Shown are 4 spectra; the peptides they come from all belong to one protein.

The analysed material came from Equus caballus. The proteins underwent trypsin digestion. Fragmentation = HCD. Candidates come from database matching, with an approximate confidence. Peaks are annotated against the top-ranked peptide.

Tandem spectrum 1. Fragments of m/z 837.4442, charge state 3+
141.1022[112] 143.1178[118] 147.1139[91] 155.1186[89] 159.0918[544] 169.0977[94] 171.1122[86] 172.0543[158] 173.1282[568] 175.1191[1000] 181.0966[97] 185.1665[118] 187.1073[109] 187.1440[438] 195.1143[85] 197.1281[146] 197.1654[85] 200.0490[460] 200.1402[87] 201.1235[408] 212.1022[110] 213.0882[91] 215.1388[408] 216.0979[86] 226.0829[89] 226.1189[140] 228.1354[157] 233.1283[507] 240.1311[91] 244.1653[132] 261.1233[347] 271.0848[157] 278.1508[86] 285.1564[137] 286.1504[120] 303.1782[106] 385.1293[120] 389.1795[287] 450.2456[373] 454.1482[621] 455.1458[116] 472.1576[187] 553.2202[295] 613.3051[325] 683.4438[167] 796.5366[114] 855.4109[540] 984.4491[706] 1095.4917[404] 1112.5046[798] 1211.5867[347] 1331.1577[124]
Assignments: 173.1282 int(LS-28) | 175.1191 y1 | 187.1440 a2 | 197.1281 b2-18 | 200.1402 int(IN-28) | 201.1235 int(LS) | 215.1388 b2 | 228.1354 int(IN) | 286.1504 y2-17 | 303.1782 y2 | 450.2456 y3 | 613.3051 y4 | 683.4438 b6 | 796.5366 b7 | 855.4109 y6 | 984.4491 y7 | 1095.4917 y8-17 | 1112.5046 y8 | 1211.5867 y9
Ranked matches:
  ITINKILSSESLVQENQYFQR | near certain, 99%

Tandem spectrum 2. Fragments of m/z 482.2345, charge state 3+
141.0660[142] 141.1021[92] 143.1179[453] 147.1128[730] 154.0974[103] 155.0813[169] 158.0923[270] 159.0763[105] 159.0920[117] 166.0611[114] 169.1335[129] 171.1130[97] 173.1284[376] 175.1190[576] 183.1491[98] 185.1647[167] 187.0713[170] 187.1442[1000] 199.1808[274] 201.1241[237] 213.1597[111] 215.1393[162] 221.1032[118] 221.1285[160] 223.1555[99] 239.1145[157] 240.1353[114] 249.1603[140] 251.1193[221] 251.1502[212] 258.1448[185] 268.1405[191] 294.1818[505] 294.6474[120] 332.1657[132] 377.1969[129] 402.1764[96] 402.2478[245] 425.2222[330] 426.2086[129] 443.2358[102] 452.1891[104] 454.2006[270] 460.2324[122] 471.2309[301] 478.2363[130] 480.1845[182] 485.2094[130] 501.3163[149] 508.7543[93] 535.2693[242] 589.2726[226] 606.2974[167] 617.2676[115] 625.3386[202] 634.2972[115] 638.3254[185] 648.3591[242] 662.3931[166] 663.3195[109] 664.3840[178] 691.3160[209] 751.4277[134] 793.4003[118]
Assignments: 147.1128 y1 | 268.1405 b2-17 | 294.1818 y2 | 332.1657 int(SIM) | 425.2222 y3 | 443.2358 a4 | 454.2006 b8(2+) | 471.2309 b4 | 606.2974 a5 | 617.2676 b5-17 | 625.3386 y5 | 634.2972 b5 | 663.3195 a6 | 691.3160 b6
Ranked matches:
  QREGYGESIMFK | near certain, 99%

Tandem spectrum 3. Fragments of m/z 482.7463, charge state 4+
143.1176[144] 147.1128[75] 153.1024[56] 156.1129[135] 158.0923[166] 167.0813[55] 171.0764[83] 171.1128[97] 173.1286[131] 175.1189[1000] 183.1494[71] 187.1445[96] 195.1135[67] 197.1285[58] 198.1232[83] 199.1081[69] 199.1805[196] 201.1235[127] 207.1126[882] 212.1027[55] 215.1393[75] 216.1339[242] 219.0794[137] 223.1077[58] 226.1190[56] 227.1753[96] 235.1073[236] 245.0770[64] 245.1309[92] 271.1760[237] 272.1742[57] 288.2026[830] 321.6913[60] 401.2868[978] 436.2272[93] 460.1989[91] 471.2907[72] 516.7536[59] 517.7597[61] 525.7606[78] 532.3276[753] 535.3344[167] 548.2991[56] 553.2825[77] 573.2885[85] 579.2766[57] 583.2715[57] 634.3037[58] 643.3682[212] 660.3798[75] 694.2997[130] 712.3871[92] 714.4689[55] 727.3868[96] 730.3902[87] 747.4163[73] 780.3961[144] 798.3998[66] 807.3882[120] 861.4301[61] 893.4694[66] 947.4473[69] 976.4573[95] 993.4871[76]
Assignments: 158.0923 y1-17 | 175.1189 y1 | 198.1232 int(SK-18) | 199.1805 int(IL-28) | 207.1126 a2 | 216.1339 int(SK) | 219.0794 int(MS) | 227.1753 int(IL) | 235.1073 b2 | 245.0770 int(ED) | 245.1309 int(MI) | 271.1760 y2-17 | 288.2026 y2 | 401.2868 y3 | 516.7536 b9-18(2+) | 525.7606 b9(2+) | 532.3276 y4 | 579.2766 b5 | 660.3798 y5 | 694.2997 b6 | 730.3902 y6-17 | 747.4163 y6 | 807.3882 b7 | 861.4301 y7-17 | 976.4573 y8-17 | 993.4871 y8
Ranked matches:
  AYSKEDLKDMSQMILR | near certain, 99%

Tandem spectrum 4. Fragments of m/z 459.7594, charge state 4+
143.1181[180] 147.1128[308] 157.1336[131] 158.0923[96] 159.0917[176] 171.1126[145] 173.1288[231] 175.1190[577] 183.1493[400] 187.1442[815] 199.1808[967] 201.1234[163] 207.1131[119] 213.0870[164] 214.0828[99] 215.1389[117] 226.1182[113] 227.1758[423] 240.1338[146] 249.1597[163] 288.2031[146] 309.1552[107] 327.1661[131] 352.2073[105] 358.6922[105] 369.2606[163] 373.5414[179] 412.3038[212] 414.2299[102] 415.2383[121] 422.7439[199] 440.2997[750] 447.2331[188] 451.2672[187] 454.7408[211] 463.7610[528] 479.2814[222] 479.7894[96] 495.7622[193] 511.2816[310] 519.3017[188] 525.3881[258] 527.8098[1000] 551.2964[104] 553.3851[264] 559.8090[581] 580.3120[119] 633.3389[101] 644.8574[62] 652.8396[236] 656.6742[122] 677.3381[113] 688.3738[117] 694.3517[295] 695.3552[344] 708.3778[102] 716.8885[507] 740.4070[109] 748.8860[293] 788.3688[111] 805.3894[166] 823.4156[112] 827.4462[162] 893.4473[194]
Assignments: 147.1128 y1 | 199.1808 a2 | 227.1758 b2 | 373.5414 y10(3+) | 422.7439 y8-64(2+) | 454.7408 y8(2+) | 479.2814 y9-64(2+) | 511.2816 y9(2+) | 527.8098 y10-64(2+) | 551.2964 y4 | 559.8090 y10(2+) | 633.3389 y11(2+) | 716.8885 y14-64(2+) | 748.8860 y14(2+)
Ranked matches:
  ILIGSSFPLSGGRRM[+15.9949]TK | near certain, 99%

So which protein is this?
Peptidyl arginine deiminase 2 (PADI2, F6ZCA4).

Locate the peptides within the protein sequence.
AYSKEDLKDMSQMILR (172-187), ILIGSSFPLSGGRRMTK (429-445), QREGYGESIMFK (505-516), ITINKILSSESLVQENQYFQR (526-546).

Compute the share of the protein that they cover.
Sequence coverage: 66/612 residues, 11%.